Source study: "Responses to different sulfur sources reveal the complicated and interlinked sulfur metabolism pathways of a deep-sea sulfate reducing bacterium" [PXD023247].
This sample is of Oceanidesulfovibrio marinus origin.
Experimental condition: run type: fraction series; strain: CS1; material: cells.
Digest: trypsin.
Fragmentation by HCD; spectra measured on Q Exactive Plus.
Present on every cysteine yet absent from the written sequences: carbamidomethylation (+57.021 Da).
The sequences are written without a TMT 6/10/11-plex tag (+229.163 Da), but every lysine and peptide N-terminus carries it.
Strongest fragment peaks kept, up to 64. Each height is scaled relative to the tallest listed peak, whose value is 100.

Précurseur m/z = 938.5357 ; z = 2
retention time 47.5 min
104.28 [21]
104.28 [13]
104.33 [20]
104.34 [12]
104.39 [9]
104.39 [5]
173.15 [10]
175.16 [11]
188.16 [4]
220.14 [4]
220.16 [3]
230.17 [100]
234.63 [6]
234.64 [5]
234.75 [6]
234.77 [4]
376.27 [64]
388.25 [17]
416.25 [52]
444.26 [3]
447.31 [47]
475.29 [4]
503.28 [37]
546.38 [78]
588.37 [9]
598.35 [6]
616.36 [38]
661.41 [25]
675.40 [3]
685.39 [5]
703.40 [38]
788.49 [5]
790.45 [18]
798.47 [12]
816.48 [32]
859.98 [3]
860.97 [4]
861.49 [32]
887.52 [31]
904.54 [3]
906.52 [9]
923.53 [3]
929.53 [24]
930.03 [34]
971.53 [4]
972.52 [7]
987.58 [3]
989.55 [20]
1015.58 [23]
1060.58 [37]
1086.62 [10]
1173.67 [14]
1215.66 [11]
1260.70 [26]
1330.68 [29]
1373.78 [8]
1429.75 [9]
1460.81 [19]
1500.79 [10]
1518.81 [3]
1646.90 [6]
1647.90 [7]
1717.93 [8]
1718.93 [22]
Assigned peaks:
y1+ 376.27
y2+ 447.31
y3+ 546.38
y4+ 661.41
y5+ 790.45
y6+ 861.49
y7+ 989.55
y8+ 1060.58
y9+ 1173.67
y10+ 1260.70
y11+ 1373.78
y12+ 1460.81
b1+ 416.25
b2+ 503.28
b3+ 616.36
b4+ 703.40
b5+ 816.48
b6+ 887.52
b7+ 1015.58
b8+ 1086.62
b9+ 1215.66
b10+ 1330.68
b11+ 1429.75
b12+ 1500.79
y7-H2O+ 971.53
y7-NH3+ 972.52
b3-H2O+ 598.35
b4-H2O+ 685.39
b5-H2O+ 798.47
a1+ 388.25
a2+ 475.29
a3+ 588.37
a4+ 675.40
a5+ 788.49
a7+ 987.58
precursor-H2O++ 929.53
precursor-NH3++ 930.03
tag ion 230.17
Leading candidate: WSLSLAQAEDVAK
P(correct): 0.99
PTMs: only the fixed ones
Formula: C79[13C]8H140N18[15N]2O25
Theoretical neutral mass: 1875.0508 Da
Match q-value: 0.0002
Protein match: Phosphoenolpyruvate synthase (DQK91_06945, A0A6P1ZK04)
Protein's organism: Oceanidesulfovibrio marinus
Precursor neutral mass: 1875.057 Da
Order not shown by the fragments: none